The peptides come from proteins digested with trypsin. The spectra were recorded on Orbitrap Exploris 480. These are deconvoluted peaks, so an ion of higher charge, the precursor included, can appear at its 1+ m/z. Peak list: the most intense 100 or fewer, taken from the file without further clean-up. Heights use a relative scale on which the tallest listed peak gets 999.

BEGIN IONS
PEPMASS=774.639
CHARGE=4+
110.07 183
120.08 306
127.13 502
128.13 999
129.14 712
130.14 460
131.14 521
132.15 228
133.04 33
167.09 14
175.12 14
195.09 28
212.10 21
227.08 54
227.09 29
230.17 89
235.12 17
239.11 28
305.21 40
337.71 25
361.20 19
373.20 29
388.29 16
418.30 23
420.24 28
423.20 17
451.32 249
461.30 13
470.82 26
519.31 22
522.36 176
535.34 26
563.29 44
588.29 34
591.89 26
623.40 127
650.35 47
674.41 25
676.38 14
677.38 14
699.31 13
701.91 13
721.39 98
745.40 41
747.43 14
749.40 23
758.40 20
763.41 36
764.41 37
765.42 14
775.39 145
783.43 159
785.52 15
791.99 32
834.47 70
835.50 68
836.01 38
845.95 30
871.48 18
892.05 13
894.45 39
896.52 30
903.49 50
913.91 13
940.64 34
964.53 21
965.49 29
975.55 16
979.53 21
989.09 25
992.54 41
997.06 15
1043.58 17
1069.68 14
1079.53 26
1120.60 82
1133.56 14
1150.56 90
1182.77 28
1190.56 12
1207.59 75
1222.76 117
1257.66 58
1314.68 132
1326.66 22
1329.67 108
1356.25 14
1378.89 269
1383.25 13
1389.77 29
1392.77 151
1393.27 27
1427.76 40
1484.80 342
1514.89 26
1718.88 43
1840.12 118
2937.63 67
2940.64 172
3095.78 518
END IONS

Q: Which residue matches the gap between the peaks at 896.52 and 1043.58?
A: A difference of 147.06 is observed; it matches phenylalanine (F), residue mass 147.07.

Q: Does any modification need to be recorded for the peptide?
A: Modified: yes (carbamidomethylation on C24 and a TMTpro tag on K27).

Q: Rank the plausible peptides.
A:
  HTGPGILSMANAGPNTNGSQFFIC[+57.0215]TAK[+304.2071], firm

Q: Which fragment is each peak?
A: reporter ion (128.13), reporter ion (129.14), reporter ion (131.14), reporter ion (127.13), reporter ion (130.14), imm. F (120.08), y1 (451.32), reporter ion (132.15), imm. H (110.07), y2 (522.36), y4 (783.43), y3 (623.40), b12 (1150.56), b13 (1207.59), b6 (563.29), b8-H2O (745.40), tag ion (305.21), b9 (894.45), b8 (763.41), imm. C(cam) (133.04), y5 (896.52), b10 (965.49), b8-H2O++ (373.20), b2 (239.11), b11 (1079.53), int. GPG (212.10), y6 (1043.58), int. QFF (423.20), y4-H2O (765.42), b7 (676.38), b13-NH3 (1190.56)

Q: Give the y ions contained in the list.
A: y1, y2, y3, y4, y5 and y6.

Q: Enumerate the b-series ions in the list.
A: b2, b6, b7, b8, b9, b10, b11, b12 and b13.

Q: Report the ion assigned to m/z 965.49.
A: m/z 965.49 is labelled b10, which refers to the first 10 residues (HTGPGILSMA), charge 1+.

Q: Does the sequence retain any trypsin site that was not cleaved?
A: There are none.